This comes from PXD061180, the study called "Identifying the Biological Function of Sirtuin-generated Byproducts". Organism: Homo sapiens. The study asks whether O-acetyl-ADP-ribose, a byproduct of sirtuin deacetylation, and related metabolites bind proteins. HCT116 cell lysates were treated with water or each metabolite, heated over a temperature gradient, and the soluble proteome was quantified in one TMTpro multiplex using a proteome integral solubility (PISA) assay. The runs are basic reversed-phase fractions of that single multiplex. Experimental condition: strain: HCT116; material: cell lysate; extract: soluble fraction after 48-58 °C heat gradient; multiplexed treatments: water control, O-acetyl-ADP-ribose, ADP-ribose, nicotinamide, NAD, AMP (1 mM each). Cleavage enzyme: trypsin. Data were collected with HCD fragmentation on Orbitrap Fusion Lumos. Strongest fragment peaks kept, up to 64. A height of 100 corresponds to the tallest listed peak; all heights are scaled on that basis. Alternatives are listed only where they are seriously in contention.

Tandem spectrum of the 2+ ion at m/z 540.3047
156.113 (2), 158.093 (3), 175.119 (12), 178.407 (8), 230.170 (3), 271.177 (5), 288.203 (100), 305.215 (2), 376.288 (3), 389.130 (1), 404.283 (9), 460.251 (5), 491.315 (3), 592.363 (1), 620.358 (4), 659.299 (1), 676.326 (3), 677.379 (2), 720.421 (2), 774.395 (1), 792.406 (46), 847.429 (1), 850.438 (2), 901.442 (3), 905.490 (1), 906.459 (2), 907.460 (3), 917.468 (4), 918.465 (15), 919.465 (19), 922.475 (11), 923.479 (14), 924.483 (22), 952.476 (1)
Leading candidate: [TMTpro]-VSEGDLR
ID confidence: 99%
Elemental formula: C39[13C]7H79N11[15N]2O16 | Monoisotopic mass: 1078.5943 Da | Precursor neutral mass: 1078.595 Da
Peaks accounted for: 158.093 [y1-NH3+], 175.119 [y1+], 271.177 [y2-NH3+], 288.203 [y2+], 305.215 [tag ion], 376.288 [a1+], 389.130 [internal SEGD], 404.283 [b1+], 460.251 [y4+], 491.315 [b2+], 592.363 [a3+], 620.358 [b3+], 659.299 [y6-NH3+], 676.326 [y6+], 677.379 [b4+], 774.395 [b5-H2O+], 792.406 [b5+], 905.490 [b6+]